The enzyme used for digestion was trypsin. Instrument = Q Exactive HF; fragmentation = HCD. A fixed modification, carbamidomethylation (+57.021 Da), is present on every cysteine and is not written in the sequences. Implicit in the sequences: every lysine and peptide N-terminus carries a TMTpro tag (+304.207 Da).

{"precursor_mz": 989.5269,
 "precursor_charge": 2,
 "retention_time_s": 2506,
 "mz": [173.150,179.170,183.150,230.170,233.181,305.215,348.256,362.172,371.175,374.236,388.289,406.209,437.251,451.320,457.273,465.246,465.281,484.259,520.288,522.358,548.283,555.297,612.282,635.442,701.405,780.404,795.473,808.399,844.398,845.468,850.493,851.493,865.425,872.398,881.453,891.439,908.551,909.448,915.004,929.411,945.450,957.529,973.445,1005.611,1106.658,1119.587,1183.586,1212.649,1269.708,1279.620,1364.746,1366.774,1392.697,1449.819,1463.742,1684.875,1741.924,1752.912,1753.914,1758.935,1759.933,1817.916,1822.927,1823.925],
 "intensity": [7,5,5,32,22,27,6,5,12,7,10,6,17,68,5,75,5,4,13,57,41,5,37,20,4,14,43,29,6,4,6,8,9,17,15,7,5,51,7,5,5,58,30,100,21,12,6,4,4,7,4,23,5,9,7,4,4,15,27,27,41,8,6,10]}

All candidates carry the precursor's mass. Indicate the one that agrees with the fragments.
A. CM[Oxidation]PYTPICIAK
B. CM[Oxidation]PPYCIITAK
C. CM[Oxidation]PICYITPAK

(A)

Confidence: 99%
Peak identities:
451.320  y1
522.358  y2
635.442  y3
795.473  y4
908.551  y5
1005.611  y6
1106.658  y7
1366.774  y9
465.246  b1
612.282  b2
872.398  b4
973.445  b5
1183.586  b7
1449.819  y10-CH4SO
548.283  b2-CH4SO
808.399  b4-CH4SO
909.448  b5-CH4SO
1119.587  b7-CH4SO
1279.620  b8-CH4SO
1392.697  b9-CH4SO
1463.742  b10-CH4SO
437.251  a1
844.398  a4
945.450  a5
957.529  p-CH4SO 2+
362.172  internal-PYT
371.175  internal-PIC
484.259  internal-PICI
555.297  internal-PICIA
305.215  tag ion